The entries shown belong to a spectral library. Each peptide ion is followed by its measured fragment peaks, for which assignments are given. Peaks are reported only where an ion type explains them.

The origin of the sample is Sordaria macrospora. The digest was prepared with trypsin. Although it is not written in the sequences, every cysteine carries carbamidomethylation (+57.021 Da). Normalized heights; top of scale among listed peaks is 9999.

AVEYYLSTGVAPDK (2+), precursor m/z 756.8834
129.102 : 495 y1-H2O
136.076 : 3447 imm. Y
143.118 : 9286 a2
147.113 : 1067 y1
171.113 : 8866 b2
213.087 : 603 internal-PD
229.118 : 617 internal-VE
262.139 : 1167 y2
265.117 : 1855 internal-EY-CO
293.112 : 1815 internal-EY
299.139 : 951 internal-YY-CO
300.155 : 4973 b3
327.132 : 380 internal-YY
341.182 : 646 y3-H2O
359.193 : 9682 y3
412.221 : 482 y4-H2O
430.229 : 6293 y4
435.225 : 661 a4
438.165 : 881 internal-EYY-H2O
456.176 : 1136 internal-EYY
463.220 : 1968 b4
529.298 : 890 y5
569.261 : 379 internal-EYYL
586.319 : 3210 y6
598.287 : 486 a5
626.281 : 515 b5
687.366 : 2976 y7
774.400 : 9999 y8
887.482 : 8173 y9
1050.546 : 7890 y10
1213.618 : 4199 y11
1324.638 : 909 y12-H2O
1342.644 : 2868 y12
Posterior probability: 99%

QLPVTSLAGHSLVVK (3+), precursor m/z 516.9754
129.066 : 1362 internal-AG
129.102 : 2957 y1-H2O
130.086 : 1868 y1-NH3
147.113 : 3257 y1
169.133 : 8522 internal-PV-CO
185.164 : 3447 internal-LV-CO
197.128 : 9999 internal-PV
213.160 : 2525 internal-LV
214.155 : 9003 a2
224.139 : 2903 b2-H2O
242.150 : 2233 b2
246.181 : 2313 y2
298.175 : 1859 internal-PVT
494.271 : 946 b10-NH3++
545.367 : 1561 y5
626.355 : 1244 b6
643.354 : 1915 b13-H2O++
739.443 : 2769 b7
810.482 : 4004 b8
923.570 : 1083 y9
1010.591 : 1036 y10
1111.644 : 6671 y11
Posterior probability: 99%

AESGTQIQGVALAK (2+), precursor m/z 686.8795
102.056 : 3665 imm. E
147.113 : 3374 y1
173.092 : 6650 a2
201.087 : 9999 b2
218.150 : 4136 y2
270.109 : 2709 b3-H2O
288.119 : 4761 b3
375.151 : 8117 internal-ESGT
402.271 : 4673 y4
428.178 : 5540 b5-H2O
446.188 : 4308 b5
558.362 : 5617 y6
799.508 : 8082 y8
910.533 : 2363 y9-NH3
1172.669 : 3795 y12
Posterior probability: 90%

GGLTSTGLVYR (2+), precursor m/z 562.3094
86.097 : 9999 imm. L/I
136.075 : 310 imm. Y
159.076 : 598 internal-TG
171.076 : 527 internal-TS-H2O
175.119 : 1337 y1
187.143 : 500 internal-LT-CO
189.086 : 337 internal-TS
200.139 : 504 a3
215.138 : 1098 internal-LT
228.133 : 1916 b3
254.149 : 351 internal-GLT-H2O
272.161 : 465 internal-GLT
311.171 : 867 b4-H2O
321.155 : 536 y2-NH3
329.181 : 1680 b4
338.181 : 1135 y2
398.203 : 457 b5-H2O
437.251 : 1506 y3
550.338 : 857 y4
553.303 : 281 precursor-H2O++
607.354 : 4372 y5
708.403 : 5478 y6
795.434 : 8891 y7
896.483 : 6049 y8
Posterior probability: 99%

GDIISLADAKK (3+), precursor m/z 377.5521
84.081 : 374 imm. K-NH3
86.097 : 9999 imm. L/I
88.040 : 120 imm. D
129.102 : 1660 y1-H2O
130.087 : 119 y1-NH3
145.061 : 676 a2
147.113 : 353 y1
173.055 : 838 b2
173.129 : 3120 internal-IS-CO
183.113 : 169 internal-IS-H2O
187.071 : 139 internal-AD
199.181 : 1384 internal-II-CO
200.139 : 560 internal-AK
201.123 : 1874 internal-IS
227.175 : 401 internal-II
229.118 : 136 internal-DI
272.161 : 175 internal-SLA
275.208 : 484 y2
286.139 : 428 b3
296.199 : 226 internal-IIS-H2O
300.155 : 147 internal-LAD
314.207 : 115 internal-IIS
323.201 : 174 y6++
346.245 : 957 y3
366.717 : 235 y7++
387.186 : 150 internal-SLAD
423.260 : 185 y8++
461.271 : 940 y4
532.310 : 2690 y5
645.395 : 1319 y6
714.415 : 158 y7-H2O
732.426 : 3869 y7
845.505 : 258 y8
Posterior probability: 99%